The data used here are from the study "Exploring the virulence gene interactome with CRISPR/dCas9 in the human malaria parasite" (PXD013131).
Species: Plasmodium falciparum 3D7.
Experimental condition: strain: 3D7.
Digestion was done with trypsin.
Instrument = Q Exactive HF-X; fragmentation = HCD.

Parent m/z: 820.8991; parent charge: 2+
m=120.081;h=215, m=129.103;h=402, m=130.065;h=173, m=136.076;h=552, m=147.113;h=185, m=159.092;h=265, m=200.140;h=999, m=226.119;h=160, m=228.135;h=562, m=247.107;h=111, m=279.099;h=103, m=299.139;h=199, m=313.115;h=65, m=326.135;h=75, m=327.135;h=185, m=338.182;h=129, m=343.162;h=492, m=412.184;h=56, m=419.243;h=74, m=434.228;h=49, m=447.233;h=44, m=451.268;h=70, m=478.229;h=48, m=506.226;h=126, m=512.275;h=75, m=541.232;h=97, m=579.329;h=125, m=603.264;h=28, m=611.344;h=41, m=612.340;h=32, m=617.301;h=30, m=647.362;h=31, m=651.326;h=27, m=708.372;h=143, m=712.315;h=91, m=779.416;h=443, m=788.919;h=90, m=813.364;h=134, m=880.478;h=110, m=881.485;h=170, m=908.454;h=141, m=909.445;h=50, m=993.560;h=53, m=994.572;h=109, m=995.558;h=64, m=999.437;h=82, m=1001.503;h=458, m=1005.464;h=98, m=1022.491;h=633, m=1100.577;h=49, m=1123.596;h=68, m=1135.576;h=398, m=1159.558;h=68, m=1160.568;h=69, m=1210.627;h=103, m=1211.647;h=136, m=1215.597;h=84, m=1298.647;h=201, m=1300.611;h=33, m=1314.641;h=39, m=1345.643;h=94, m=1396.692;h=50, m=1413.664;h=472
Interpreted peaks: Imm-Y (136.076) | a2 (200.140) | b2 (228.135) | internal DY (279.099) | b3-NH3 (326.135) | y2 (338.182) | b3 (343.162) | y3 (451.268) | a4 (478.229) | b4 (506.226) | y4 (579.329) | y5 (708.372) | y6 (779.416) | y7 (908.454) | y8-NH3 (1005.464) | y8 (1022.491) | y9 (1135.576) | y10 (1298.647) | y11 (1413.664)
Possible sequences: {"NIDYINEAEQIYR": 0.99}
Error: -0.3 ppm; Share of listed intensity explained: 55%; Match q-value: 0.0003; Protein's organism: Plasmodium falciparum; Observed mass: 1639.784 Da